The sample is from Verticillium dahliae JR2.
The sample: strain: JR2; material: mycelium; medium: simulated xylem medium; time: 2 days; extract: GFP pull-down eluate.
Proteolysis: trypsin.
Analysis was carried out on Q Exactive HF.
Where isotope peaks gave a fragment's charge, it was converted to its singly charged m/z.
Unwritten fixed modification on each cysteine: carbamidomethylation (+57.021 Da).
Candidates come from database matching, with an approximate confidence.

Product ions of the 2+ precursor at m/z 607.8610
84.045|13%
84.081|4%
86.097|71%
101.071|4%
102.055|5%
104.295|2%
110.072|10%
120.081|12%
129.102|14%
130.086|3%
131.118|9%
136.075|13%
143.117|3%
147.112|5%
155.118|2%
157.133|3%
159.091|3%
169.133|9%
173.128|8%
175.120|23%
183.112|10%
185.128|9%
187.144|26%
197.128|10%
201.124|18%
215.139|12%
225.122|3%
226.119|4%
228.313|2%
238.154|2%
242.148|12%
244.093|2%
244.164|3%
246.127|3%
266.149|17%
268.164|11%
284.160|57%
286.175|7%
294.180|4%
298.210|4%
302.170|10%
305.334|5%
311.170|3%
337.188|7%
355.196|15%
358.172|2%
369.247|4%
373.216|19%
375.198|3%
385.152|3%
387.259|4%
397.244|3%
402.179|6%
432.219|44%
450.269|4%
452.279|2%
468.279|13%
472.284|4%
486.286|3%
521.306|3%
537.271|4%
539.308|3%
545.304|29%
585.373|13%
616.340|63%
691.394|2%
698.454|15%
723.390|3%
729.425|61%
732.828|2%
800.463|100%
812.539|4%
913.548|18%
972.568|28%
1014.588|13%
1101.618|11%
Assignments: 175.120 -> y1 +R | 375.198 -> y3 +AE | 432.219 -> y4 +G | 545.304 -> y5 +L | 616.340 -> y6 +A | 729.425 -> y7 +L | 800.463 -> y8 +A | 913.548 -> y9 +I | 1014.588 -> y10 +T | 1101.618 -> y11 +S | 201.124 -> b2 +LS | 302.170 -> b3 +T | 486.286 -> b5 +IA | 358.172 -> y3-NH3 | 183.112 -> b2-H2O | 284.160 -> b3-H2O | 397.244 -> b4-H2O | 468.279 -> b5-H2O | 173.128 -> a2 | 157.133 -> internal-IA-CO | 185.128 -> internal-IA | 187.144 -> internal-TI-CO | 197.128 -> internal-TI-H2O | 215.139 -> internal-TI | 242.148 -> internal-ALG | 268.164 -> internal-TIA-H2O | 286.175 -> internal-TIA | 298.210 -> internal-IAL | 369.247 -> internal-IALA | 84.045 -> imm E-H2O | 86.097 -> imm L/I | 102.055 -> imm E
Match: LSTIALALGAER
Chance of being right: 0.99
Modifications: none; Formula: C53H95N15O17; Calculated mass: 1213.7030 Da; Explained intensity: 70%; Bond coverage: 10 of 11; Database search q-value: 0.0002; Neutral mass: 1213.707 Da